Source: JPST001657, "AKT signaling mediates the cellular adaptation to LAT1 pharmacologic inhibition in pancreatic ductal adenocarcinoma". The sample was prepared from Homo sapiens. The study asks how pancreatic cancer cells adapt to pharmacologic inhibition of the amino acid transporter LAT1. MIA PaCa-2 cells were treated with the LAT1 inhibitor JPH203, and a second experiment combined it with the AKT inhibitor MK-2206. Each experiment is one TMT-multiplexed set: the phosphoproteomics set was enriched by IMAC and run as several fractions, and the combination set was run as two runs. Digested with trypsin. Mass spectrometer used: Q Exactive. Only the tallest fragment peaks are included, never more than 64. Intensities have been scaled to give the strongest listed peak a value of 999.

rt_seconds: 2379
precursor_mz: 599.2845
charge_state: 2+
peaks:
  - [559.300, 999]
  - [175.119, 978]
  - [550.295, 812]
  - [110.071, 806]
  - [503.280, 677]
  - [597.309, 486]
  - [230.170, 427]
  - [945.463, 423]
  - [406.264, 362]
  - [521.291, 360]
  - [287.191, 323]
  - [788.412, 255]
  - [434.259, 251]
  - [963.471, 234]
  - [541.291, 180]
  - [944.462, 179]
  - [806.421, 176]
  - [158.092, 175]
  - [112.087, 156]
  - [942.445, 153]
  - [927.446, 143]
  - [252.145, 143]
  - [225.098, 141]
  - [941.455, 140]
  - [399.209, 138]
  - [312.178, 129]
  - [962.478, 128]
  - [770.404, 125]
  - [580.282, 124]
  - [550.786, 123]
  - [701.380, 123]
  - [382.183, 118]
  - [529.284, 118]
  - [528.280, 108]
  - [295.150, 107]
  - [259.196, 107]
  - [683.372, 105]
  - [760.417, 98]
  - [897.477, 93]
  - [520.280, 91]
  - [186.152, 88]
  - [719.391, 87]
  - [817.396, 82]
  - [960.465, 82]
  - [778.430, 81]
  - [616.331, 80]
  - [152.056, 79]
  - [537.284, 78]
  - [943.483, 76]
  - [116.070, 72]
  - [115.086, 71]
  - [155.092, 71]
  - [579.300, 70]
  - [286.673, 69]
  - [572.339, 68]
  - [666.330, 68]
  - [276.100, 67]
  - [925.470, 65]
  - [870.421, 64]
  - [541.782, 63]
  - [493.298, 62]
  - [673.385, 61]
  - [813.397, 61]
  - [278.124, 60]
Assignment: (tmt)-GS(ph)FGEVHR
Match confidence: 0.75
Alternative assignments: (tmt)-GFS(ph)GEVHR, probability 0.25
Two adjacent residues could be the other way round.
Precursor neutral mass: 1196.554 Da
Assigned peaks (top candidate):
175.119 y1
312.178 y2
597.309 y5
287.191 b1
158.092 y1-17
295.150 y2-17
579.300 y5-18
580.282 y5-17
813.397 y7-98
503.280 b3-98
788.412 b6-98
925.470 b7-98
259.196 a1
550.295 parent-98(2+)
110.071 H immonium
112.087 R-17 immonium
230.170 whole tag